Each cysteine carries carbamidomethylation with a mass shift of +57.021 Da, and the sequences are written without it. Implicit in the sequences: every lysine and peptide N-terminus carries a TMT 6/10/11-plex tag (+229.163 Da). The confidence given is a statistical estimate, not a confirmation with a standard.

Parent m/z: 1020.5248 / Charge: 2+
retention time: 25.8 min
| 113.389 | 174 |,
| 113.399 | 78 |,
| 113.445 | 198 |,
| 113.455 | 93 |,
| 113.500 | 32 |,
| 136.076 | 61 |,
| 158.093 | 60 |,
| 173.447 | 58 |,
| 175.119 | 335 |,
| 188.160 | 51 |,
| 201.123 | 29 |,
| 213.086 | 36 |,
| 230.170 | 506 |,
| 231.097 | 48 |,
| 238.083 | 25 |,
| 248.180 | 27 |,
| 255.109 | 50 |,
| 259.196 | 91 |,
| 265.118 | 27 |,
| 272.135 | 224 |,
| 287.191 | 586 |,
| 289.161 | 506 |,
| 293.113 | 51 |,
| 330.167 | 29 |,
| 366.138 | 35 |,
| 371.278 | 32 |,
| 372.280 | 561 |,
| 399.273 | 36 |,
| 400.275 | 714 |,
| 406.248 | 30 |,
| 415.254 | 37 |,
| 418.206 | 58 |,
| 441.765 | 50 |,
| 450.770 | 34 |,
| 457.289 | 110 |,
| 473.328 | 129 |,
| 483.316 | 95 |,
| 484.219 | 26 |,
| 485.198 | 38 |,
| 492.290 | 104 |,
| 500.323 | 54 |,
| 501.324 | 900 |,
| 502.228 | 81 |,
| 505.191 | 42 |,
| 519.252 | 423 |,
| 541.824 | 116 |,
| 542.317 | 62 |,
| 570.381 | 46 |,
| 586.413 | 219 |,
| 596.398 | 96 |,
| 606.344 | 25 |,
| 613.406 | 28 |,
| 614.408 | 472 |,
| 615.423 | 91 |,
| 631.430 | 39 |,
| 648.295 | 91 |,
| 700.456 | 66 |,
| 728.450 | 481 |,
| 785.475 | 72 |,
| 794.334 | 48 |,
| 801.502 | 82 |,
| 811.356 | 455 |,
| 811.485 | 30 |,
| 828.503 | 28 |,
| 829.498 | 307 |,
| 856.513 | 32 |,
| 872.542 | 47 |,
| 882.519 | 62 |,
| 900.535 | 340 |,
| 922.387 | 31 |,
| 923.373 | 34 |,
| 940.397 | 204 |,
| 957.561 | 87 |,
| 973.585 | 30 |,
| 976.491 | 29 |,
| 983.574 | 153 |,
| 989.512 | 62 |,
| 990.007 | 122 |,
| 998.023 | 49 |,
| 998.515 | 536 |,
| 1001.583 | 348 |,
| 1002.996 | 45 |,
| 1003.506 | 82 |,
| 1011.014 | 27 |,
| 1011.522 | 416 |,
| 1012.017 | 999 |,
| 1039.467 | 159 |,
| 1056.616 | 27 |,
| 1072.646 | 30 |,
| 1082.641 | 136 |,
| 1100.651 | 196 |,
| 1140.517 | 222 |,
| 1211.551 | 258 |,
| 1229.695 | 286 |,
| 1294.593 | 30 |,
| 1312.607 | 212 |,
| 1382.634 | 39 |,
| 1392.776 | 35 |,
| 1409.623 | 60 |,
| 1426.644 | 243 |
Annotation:
175.12,y(1)
289.16,y(2)
418.21,y(3)
519.25,y(4)
648.30,y(5)
811.36,y(6)
940.40,y(7)
1039.47,y(8)
1140.52,y(9)
1211.55,y(10)
1312.61,y(11)
1426.64,y(12)
287.19,b(1)
400.28,b(2)
501.32,b(3)
614.41,b(4)
728.45,b(5)
829.50,b(6)
900.54,b(7)
1001.58,b(8)
1100.65,b(9)
1229.70,b(10)
158.09,y(1)-NH3
272.14,y(2)-NH3
502.23,y(4)-NH3
794.33,y(6)-NH3
922.39,y(7)-H2O
923.37,y(7)-NH3
1294.59,y(11)-H2O
1409.62,y(12)-NH3
483.32,b(3)-H2O
596.40,b(4)-H2O
811.49,b(6)-H2O
882.52,b(7)-H2O
983.57,b(8)-H2O
1082.64,b(9)-H2O
259.20,a(1)
372.28,a(2)
473.33,a(3)
586.41,a(4)
700.46,a(5)
801.50,a(6)
872.54,a(7)
973.59,a(8)
1011.52,precursor-H2O++
1012.02,precursor-NH3++
201.12,int TV
213.09,int ET-H2O
231.10,int ET
265.12,int EY-CO
293.11,int EY
330.17,int TVE
136.08,imm Y
230.17,intact tag
Leading candidate: GITINTATVEYETENR (very high)
Mods: only the fixed ones
Molecular formula: C84[13C]4H143N22[15N]O32
Calculated mass: 2039.0374 Da
Matched intensity: 80%
Backbone bonds with an ion: 15 of 15
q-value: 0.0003
Measured neutral mass: 2039.035 Da
Order not shown by the fragments: none

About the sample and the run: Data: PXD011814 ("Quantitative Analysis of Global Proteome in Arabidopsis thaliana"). The sample was prepared from Arabidopsis thaliana. Experimental condition: material: seedling. Proteolytic enzyme: trypsin. MS instrument: Q Exactive | fragmentation: HCD.